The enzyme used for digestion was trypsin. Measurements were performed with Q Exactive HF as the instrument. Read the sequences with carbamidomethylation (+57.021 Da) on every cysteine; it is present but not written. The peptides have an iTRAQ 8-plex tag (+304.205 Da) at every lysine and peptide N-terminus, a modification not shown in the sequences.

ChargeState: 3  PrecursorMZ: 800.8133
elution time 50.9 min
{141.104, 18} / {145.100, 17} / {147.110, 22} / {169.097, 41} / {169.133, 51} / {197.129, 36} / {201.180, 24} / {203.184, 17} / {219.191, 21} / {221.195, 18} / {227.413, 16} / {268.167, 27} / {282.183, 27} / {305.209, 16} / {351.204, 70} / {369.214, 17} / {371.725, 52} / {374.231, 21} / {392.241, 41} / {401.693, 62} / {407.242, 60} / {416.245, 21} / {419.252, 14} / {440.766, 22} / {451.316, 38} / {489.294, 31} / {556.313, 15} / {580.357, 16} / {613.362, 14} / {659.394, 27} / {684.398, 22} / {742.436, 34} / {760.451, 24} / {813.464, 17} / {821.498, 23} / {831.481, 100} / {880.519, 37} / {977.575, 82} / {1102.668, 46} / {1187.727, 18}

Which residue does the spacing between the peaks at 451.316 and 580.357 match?
For a gap of 129.041, the match is glutamate (E), with residue mass 129.043.

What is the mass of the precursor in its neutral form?
Evaluating 3 × (m/z − 1.00728) gives 2399.418 Da.

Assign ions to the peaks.
ion	m/z
y1	451.32
y2	580.36
y4	821.50
y7	1102.67
b1	392.24
b2	489.29
b4	659.39
b5	760.45
b6	831.48
b5-H2O	742.44
b6-H2O	813.46
tag ion	305.21

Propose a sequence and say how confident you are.
SPVATAPVATVPAILQEK
Posterior probability: 0.99

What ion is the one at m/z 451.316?
Ion y1 is the peak at m/z 451.316: the last residue (K), charge 1+.

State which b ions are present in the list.
b1, b2, b4, b5 and b6.

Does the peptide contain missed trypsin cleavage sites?
There are none.